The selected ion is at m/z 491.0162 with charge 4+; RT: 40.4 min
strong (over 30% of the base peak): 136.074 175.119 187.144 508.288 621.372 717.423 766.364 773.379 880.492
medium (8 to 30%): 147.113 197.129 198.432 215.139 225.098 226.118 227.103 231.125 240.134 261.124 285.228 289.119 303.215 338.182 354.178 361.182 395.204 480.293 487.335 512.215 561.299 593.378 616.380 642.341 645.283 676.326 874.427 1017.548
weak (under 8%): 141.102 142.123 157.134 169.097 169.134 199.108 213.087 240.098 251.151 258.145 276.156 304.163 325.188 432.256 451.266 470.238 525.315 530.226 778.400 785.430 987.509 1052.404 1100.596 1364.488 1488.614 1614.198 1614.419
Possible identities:
  GISHIIPQQLTPDEERK | confident, 99%
Mods: none; Calculated mass: 1960.0378 Da; Precursor error: -1.1 ppm; Share of listed intensity explained: 38%; Protein match: Putative l-lactate dehydrogenase (G4VRF8); Position in protein: 294-310
Labelled peaks: y1 at 147.11 | b3-H2O at 240.13 | b3 at 258.15 | y2 at 303.22 | internal ISH at 338.18 | internal PQQ at 354.18 | b4 at 395.20 | y3 at 432.26 | internal ISHI at 451.27 | a5 at 480.29 | b5 at 508.29 | y4 at 561.30 | a6 at 593.38 | b6 at 621.37 | y5 at 676.33 | y6 at 773.38 | y7 at 874.43 | y8 at 987.51

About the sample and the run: Organism(s): Schistosoma mansoni. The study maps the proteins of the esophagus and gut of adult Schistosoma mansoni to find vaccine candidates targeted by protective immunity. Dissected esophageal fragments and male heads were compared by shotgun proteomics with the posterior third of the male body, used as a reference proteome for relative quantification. Conditions of this sample: material: esophageal fragment; time: adult, 45 days after mouse infection. Protein digestion was performed with trypsin.